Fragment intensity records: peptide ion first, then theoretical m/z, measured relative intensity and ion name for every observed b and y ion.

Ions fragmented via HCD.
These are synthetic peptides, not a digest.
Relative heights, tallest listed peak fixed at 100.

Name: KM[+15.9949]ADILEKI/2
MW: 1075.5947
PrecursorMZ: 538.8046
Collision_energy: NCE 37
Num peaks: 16
132.1019 13 y1
260.1969 100 y2
276.1376 10 b2
347.1747 10 b3
389.2395 24 y3
462.2017 41 b4
473.2573 3 b8++
502.3235 18 y4
575.2858 78 b5
615.4076 9 y5
688.3698 45 b6
730.4345 5 y6
801.4716 13 y7
817.4124 26 b7
945.5074 3 b8
948.5070 8 y8

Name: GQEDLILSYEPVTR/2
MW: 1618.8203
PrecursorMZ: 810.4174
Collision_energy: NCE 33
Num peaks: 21
175.1190 14 y1
186.0873 41 b2
276.1666 6 y2
315.1299 12 b3
375.2350 1 y3
430.1569 16 b4
472.2878 68 y4
482.7585 1 y8++
543.2409 23 b5
601.3304 18 y5
653.3561 1 y11++
656.3250 10 b6
764.3937 28 y6
769.4091 1 b7
851.4258 77 y7
856.4411 1 b8
964.5098 100 y8
1077.5939 39 y9
1190.6780 9 y10
1305.7048 9 y11
1434.7474 7 y12

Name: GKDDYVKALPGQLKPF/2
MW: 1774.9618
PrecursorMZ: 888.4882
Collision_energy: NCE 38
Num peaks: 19
166.0863 3 y1
186.1237 17 b2
263.1390 100 y2
301.1506 14 b3
391.2340 13 y3
416.1776 22 b4
579.2409 14 b5
636.8328 2 b12++
678.3093 18 b6
786.4509 6 y7
806.4043 7 b7
877.4414 13 b8
899.5349 1 y8
970.5720 1 y9
990.5255 25 b9
1098.6670 3 y10
1144.5997 2 b11
1272.6583 6 b12
1385.7423 2 b13

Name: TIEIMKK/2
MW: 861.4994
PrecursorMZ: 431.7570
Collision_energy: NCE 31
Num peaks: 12
147.1128 44 y1
215.1390 42 b2
275.2078 28 y2
324.6911 2 y5++
344.1816 11 b3
358.7042 1 b6++
381.2331 7 y6++
406.2483 24 y3
457.2657 3 b4
519.3323 22 y4
648.3749 100 y5
761.4590 6 y6

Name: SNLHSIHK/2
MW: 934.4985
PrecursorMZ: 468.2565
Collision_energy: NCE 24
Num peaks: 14
147.1128 81 y1
202.0822 100 b2
284.1717 33 y2
311.1770 13 y5++
367.7190 45 y6++
395.2037 22 b7++
424.7405 31 y7++
452.2252 33 b4
484.2878 52 y4
539.2573 30 b5
621.3467 99 y5
652.3413 23 b6
734.4308 34 y6
789.4002 62 b7

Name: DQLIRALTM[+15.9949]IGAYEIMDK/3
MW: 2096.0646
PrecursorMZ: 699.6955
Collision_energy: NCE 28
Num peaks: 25
147.1128 9 y1
244.0928 57 b2
262.1397 7 y2
357.1768 8 b3
393.1802 16 y3
456.2691 4 b8++
470.2609 5 b4
506.2643 14 y4
529.7868 15 b9++
614.8395 7 b11++
635.3069 19 y5
650.3581 8 b12++
697.3992 9 b6
796.4111 44 b14++
798.3702 29 y6
810.4832 32 b7
852.9531 18 b15++
869.4073 29 y7
870.9548 40 y15++
911.5309 9 b8
918.4733 18 b16++
926.4288 100 y8
927.4968 84 y16++
1039.5128 25 y9
1058.5663 32 b9

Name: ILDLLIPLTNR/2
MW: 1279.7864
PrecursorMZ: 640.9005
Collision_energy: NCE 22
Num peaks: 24
175.1190 1 y1
227.1754 13 b2
289.1619 1 y2
300.6768 1 y5++
342.2024 21 b3
357.2189 1 y6++
390.2096 2 y3
413.7609 1 y7++
455.2864 28 b4
470.3029 1 y8++
503.2936 1 y4
527.8164 1 y9++
568.3705 45 b5
584.3585 1 y10++
600.3464 100 y5
681.4545 28 b6
713.4304 37 y6
778.5073 1 b7
826.5145 15 y7
891.5914 1 b8
939.5986 4 y8
992.6390 1 b9
1054.6255 13 y9
1167.7096 1 y10

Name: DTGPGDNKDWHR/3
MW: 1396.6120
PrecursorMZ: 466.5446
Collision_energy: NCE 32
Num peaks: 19
175.1190 20 y1
217.0819 15 b2
249.6322 6 y3++
274.1034 1 b3
307.1457 2 y4++
312.1779 12 y2
371.1932 2 y5++
428.2146 17 y6++
485.7281 8 y7++
498.2572 32 y3
514.2388 39 y8++
562.7653 63 y9++
591.2759 100 y10++
613.2841 27 y4
641.7998 3 y11++
741.3791 7 y5
855.4220 10 y6
970.4490 4 y7
1027.4705 13 y8

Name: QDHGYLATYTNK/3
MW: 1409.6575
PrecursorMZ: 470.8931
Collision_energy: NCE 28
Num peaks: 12
131.0815 5 y2++
147.1128 29 y1
261.1557 19 y2
313.6609 9 y5++
362.2034 41 y3
525.2667 56 y4
584.2933 12 y10++
601.2365 42 b5
626.3144 100 y5
697.3515 40 y6
714.3206 41 b6
785.3577 22 b7

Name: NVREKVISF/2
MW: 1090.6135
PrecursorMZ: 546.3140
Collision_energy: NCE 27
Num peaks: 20
166.0863 20 y1
214.1186 6 b2
253.1183 100 y2
314.1823 2 b5++
363.7165 16 b6++
366.2024 14 y3
370.2197 4 b3
420.2585 77 b7++
439.7584 1 y7++
463.7745 47 b8++
465.2708 2 y4
489.2926 2 y8++
499.2623 4 b4
593.3657 2 y5
627.3573 22 b5
722.4083 2 y6
726.4257 57 b6
839.5098 75 b7
878.5094 4 y7
926.5418 3 b8